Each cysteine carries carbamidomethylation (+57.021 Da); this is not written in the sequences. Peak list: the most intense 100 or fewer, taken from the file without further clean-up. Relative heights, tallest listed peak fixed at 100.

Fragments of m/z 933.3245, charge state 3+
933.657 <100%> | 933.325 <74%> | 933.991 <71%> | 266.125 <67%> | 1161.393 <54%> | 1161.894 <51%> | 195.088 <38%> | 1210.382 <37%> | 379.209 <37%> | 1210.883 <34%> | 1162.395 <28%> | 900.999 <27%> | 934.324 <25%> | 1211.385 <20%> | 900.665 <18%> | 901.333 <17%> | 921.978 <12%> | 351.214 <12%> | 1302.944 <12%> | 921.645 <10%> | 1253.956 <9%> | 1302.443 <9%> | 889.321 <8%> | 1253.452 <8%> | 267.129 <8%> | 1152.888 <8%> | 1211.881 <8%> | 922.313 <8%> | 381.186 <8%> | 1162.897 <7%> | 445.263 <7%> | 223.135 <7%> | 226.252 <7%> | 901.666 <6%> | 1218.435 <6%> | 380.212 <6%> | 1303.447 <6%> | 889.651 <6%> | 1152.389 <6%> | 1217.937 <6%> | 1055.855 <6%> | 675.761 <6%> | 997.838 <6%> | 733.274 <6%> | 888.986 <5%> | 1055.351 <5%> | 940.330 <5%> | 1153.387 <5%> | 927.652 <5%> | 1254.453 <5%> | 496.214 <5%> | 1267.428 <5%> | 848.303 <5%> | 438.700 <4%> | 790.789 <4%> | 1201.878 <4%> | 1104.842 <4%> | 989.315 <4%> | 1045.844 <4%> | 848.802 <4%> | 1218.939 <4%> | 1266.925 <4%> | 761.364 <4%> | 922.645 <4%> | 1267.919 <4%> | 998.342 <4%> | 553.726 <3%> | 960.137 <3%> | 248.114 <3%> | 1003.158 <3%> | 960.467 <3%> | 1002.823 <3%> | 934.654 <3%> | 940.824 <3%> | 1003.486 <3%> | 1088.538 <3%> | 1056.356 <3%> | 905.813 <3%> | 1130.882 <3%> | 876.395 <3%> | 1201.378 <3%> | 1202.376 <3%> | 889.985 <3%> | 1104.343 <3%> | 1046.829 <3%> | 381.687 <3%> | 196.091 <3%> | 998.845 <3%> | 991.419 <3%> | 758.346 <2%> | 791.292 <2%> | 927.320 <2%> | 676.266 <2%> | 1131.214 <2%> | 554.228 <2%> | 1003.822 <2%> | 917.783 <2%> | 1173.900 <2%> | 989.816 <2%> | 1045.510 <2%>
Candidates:
  GHAIPDDDS[Phospho]DDDDEDDDDSNDGGRR [99%]
Modified residues: phosphorylation on S9
Chemical formula: C101H149N34O58P
Intensity explained: 89%
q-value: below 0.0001
Precursor neutral mass: 2796.952 Da
Peak assignments: y4 = 445.263, y4++ = 223.135, y7 = 761.364, y7++ = 381.186, y8 = 876.395, y8++ = 438.700, y9 = 991.419, y9++ = 496.214, y10++ = 553.726, y12++ = 675.761, y13++ = 733.274, y14++ = 790.789, y15++ = 848.303, y16++ = 905.813, y17++ = 989.315, y18++ = 1046.829, y19++ = 1104.343, y21++ = 1210.382, y22++ = 1266.925, y23++ = 1302.443, b2 = 195.088, b3 = 266.125, b4 = 379.209, y17-H3PO4++ = 940.330, y18-H3PO4++ = 997.838, y19-H3PO4++ = 1055.351, y21-H3PO4++ = 1161.393, y21-H2O++ = 1201.378, y22-H3PO4++ = 1217.937, y23-H3PO4++ = 1253.452, b3-H2O = 248.114, a4 = 351.214, parent-H3PO4+++ = 900.665, parent-H2O+++ = 927.320, parent-NH3+++ = 927.652, parent+++ = 933.325, b2 M+1 = 196.091, b3 M+1 = 267.129, b4 M+1 = 380.212, y7++ M+1 = 381.687, y10++ M+1 = 554.228, y12++ M+1 = 676.266, y14++ M+1 = 791.292, y15++ M+1 = 848.802, parent-H3PO4+++ M+1 = 900.999, parent-H3PO4+++ M+2 = 901.333, parent-H3PO4+++ M+3 = 901.666, parent+++ M+1 = 933.657, parent+++ M+2 = 933.991, parent+++ M+3 = 934.324, y17-H3PO4++ M+1 = 940.824, y17++ M+1 = 989.816, y18-H3PO4++ M+1 = 998.342, y18-H3PO4++ M+2 = 998.845, y19-H3PO4++ M+1 = 1055.855, y19-H3PO4++ M+2 = 1056.356, y19++ M+1 = 1104.842, y21-H3PO4++ M+1 = 1161.894, y21-H3PO4++ M+2 = 1162.395, y21-H3PO4++ M+3 = 1162.897, y21-H2O++ M+1 = 1201.878, y21-H2O++ M+2 = 1202.376, y21++ M+1 = 1210.883, y21++ M+2 = 1211.385, y21++ M+3 = 1211.881, y22-H3PO4++ M+1 = 1218.435, y22-H3PO4++ M+2 = 1218.939, y23-H3PO4++ M+1 = 1253.956, y23-H3PO4++ M+2 = 1254.453, y22++ M+1 = 1267.428, y22++ M+2 = 1267.919, y23++ M+1 = 1302.944, y23++ M+2 = 1303.447

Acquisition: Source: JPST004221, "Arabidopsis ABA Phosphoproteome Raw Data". Organism of origin: Arabidopsis thaliana. Sample conditions: strain: Col-0; genotype: wild type; material: shoot; treatment: abscisic acid (ABA); dose: 50 µM; time: 90 min; extract: phosphopeptide enrichment (HAMMOC). The proteins were cleaved with trypsin. Fragmentation by HCD; spectra measured on Q Exactive.